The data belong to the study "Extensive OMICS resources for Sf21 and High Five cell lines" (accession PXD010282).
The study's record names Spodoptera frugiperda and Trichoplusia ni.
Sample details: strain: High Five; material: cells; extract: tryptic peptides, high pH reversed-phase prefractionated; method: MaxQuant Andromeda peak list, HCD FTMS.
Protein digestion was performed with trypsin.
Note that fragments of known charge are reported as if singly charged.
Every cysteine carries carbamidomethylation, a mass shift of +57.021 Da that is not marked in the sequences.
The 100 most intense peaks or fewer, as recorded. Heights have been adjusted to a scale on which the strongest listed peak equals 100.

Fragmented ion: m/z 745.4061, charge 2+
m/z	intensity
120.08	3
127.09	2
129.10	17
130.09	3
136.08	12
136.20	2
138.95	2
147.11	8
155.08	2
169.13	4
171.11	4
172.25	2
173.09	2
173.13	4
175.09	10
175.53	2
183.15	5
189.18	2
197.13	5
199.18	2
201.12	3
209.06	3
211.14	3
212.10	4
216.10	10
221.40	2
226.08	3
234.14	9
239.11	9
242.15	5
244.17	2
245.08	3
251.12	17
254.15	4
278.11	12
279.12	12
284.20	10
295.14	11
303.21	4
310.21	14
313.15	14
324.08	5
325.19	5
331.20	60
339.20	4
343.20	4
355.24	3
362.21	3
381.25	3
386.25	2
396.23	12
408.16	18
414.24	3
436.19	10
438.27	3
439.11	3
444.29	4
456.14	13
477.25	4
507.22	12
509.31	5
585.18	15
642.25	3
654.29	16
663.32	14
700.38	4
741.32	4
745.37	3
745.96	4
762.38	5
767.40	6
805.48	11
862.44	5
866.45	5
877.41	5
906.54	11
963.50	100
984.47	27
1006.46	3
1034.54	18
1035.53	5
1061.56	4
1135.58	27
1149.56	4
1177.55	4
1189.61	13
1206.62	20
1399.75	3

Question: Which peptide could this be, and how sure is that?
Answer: LGLATAPVLFACEK - 0.99

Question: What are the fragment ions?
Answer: 120.08 -> imm. F | 129.10 -> y1-H2O | 130.09 -> y1-NH3 | 147.11 -> y1 | 171.11 -> b2 | 242.15 -> GLA internal | 284.20 -> b3 | 310.21 -> PVL internal | 343.20 -> GLAT internal | 355.24 -> b4 | 381.25 -> APVL internal | 436.19 -> y3 | 438.27 -> b5-H2O | 507.22 -> y4 | 509.31 -> b6-H2O | 654.29 -> y5 | 866.45 -> y7 | 963.50 -> y8 | 1034.54 -> y9 | 1135.58 -> y10 | 1206.62 -> y11

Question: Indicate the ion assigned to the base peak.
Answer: The annotation at m/z 963.50 is y8, which stands for the last 8 residues (PVLFACEK), charge 1+.

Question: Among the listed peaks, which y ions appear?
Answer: y1, y3, y4, y5, y7, y8, y9, y10 and y11.

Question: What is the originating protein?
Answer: All trans-polyprenyl-diphosphate synthase PDSS1 (LOC118268135, A0A9R0D315, Spodoptera frugiperda), residues 372 to 385; the same sequence is also encoded elsewhere (other genes: 2).

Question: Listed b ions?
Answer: b2, b3 and b4.